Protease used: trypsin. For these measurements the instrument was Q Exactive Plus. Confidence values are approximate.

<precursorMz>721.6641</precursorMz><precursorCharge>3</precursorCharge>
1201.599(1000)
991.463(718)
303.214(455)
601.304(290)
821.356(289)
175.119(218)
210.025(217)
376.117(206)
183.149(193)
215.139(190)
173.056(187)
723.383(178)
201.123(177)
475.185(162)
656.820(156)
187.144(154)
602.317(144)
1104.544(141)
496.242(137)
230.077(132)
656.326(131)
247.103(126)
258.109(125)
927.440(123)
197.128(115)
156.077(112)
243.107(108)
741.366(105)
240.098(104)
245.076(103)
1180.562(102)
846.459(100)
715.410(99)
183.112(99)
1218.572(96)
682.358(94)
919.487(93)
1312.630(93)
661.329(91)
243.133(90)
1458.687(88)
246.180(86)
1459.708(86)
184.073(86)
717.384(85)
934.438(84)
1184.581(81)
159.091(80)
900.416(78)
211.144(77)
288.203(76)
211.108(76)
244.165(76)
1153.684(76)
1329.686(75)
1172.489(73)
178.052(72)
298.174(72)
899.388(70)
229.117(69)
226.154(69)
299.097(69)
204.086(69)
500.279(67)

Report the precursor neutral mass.
It comes to 2161.970 Da, via (m/z − 1.00728) × 3.

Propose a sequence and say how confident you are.
DGGC(cam)TTIEQPIGIC(cam)NEDKR
Confidence in the match: near certain

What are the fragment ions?
175.119 is y1, 303.214 is y2, 661.329 is y5, 821.356 is y6, 934.438 is y7, 991.463 is y8, 1104.544 is y9, 1201.599 is y10, 601.304 is y10²⁺, 173.056 is b2, 230.077 is b3, 1184.581 is y10-NH3, 1312.630 is y11-NH3, 656.326 is y11-H2O²⁺, 656.820 is y11-NH3²⁺, 183.149 is int(PI-CO), 187.144 is int(TI-CO), 197.128 is int(TI-H2O), 211.144 is int(PI), 215.139 is int(TI), 240.098 is int(EQ-H2O), 243.133 is int(IE), 245.076 is int(ED), 258.109 is int(EQ)

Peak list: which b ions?
b2 and b3.

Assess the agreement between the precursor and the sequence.
The calculated m/z comes out at 721.6650, for an error of -1.3 ppm.

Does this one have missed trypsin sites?
1, C-terminal to K18.

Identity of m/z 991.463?
m/z 991.463 is assigned as y8, that is, the last 8 residues (GICNEDKR), charge 1+.